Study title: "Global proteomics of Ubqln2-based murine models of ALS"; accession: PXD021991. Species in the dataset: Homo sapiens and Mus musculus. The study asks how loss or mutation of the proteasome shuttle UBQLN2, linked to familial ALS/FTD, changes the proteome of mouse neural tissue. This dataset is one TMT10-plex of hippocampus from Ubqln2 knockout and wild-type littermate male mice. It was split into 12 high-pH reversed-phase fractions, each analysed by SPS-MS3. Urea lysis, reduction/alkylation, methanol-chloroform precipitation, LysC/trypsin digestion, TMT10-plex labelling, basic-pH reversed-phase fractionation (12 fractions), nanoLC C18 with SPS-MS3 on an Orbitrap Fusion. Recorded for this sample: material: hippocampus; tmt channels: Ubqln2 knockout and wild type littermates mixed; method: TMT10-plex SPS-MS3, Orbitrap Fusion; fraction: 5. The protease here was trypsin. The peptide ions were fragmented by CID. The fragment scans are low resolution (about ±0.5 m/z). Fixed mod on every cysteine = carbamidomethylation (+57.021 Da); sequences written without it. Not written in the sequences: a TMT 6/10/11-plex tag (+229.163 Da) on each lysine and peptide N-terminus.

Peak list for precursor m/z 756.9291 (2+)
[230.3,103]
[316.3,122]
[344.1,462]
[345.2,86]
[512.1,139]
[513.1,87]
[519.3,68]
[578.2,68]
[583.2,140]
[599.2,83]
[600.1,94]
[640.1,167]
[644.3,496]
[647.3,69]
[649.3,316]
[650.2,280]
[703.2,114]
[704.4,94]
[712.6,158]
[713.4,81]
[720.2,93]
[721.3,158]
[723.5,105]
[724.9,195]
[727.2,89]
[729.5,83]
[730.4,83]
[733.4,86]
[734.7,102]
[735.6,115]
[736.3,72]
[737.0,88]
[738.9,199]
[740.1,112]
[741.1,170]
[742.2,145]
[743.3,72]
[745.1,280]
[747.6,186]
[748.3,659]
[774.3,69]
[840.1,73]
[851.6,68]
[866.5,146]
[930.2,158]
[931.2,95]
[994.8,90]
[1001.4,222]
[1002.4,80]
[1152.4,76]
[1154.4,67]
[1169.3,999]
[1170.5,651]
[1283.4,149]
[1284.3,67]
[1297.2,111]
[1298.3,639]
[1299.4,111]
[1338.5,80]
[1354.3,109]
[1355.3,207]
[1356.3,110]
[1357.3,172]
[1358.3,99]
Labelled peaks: 519.3 y4, 647.3 y5 +Q, 930.2 y8 +GLI, 1001.4 y9 +A, 1169.3 y11 +PA, 344.1 b1 +N, 512.1 b3 +PA, 583.2 b4 +A, 640.1 b5 +G, 866.5 b7 +LI, 1338.5 b11, 736.3 b6-NH3, 316.3 a1, 747.6 prec-H2O++, 931.2 y8 isotope, 1002.4 y9 isotope, 1170.5 y11 isotope
Assignment: NPAAGLIQSAWR
Estimated confidence: 99%
Chemical formula: C65[13C]4H110N19[15N]O18
Precursor mass error: +1.6 ppm
Matched intensity: 35%